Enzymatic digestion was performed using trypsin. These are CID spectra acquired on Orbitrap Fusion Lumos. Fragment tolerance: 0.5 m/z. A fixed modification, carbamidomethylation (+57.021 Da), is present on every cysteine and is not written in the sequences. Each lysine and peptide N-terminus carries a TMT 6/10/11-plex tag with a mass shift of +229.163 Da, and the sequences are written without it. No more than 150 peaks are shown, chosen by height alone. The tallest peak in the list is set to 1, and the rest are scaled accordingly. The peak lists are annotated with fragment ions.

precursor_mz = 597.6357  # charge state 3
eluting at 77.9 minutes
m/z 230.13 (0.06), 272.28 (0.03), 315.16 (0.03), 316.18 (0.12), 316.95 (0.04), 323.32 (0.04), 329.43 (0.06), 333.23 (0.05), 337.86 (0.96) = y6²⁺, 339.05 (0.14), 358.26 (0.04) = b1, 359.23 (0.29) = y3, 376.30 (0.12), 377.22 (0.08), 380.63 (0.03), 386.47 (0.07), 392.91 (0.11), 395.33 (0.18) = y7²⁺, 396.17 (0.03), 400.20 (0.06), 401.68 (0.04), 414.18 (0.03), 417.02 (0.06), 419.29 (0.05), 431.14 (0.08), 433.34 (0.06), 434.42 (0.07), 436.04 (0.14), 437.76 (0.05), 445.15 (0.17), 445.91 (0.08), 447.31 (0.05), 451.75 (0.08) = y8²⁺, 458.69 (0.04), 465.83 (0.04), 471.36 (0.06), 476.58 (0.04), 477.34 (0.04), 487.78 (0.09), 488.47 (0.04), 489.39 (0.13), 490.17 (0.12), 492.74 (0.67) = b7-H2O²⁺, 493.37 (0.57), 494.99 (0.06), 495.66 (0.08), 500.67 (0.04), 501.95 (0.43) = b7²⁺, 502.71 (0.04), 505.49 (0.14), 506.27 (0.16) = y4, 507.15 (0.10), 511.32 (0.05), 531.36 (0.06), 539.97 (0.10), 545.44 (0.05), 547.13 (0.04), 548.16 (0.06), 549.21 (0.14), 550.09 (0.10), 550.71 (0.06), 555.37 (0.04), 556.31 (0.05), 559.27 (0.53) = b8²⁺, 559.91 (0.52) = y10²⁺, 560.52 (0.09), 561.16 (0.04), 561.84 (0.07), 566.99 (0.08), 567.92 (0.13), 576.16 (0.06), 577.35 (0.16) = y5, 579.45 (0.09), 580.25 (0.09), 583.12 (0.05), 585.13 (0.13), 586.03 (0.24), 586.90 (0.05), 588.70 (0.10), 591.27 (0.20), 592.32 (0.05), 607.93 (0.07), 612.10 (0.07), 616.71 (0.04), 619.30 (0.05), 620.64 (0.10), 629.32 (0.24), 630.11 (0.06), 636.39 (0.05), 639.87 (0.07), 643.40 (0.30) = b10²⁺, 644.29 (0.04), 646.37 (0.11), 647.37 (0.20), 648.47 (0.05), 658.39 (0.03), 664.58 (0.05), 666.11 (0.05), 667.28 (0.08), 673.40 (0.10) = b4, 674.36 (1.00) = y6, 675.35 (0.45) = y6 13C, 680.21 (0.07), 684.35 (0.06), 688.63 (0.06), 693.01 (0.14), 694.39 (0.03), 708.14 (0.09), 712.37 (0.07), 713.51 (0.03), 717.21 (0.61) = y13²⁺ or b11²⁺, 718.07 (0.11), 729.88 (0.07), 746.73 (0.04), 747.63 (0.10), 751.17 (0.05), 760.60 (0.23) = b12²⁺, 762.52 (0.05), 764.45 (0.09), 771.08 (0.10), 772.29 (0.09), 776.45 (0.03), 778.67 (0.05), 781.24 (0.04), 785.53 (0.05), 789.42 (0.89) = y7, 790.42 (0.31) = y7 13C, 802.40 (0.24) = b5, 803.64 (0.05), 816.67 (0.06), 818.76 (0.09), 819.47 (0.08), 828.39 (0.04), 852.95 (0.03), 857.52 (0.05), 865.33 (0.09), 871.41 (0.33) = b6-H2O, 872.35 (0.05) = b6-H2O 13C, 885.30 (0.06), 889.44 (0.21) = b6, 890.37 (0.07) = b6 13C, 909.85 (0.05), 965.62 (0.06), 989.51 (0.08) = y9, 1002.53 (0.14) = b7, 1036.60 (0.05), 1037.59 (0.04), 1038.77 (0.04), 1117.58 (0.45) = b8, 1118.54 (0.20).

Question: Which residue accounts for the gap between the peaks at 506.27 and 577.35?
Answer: The gap amounts to 71.08; the matching residue is alanine (A) at residue mass 71.04.

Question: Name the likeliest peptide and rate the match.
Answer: {"QMPSESLDPAFSPR": 0.99}

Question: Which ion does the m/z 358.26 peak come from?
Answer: The peak at m/z 358.26 is b1: the first residue (Q), charge 1+.

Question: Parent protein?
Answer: BRISC complex subunit Abraxas 2 (ABRAXAS2, Q15018), residues 269 to 282.

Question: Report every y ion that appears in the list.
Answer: y3, y4, y5, y6, y7, y8, y9 and y10.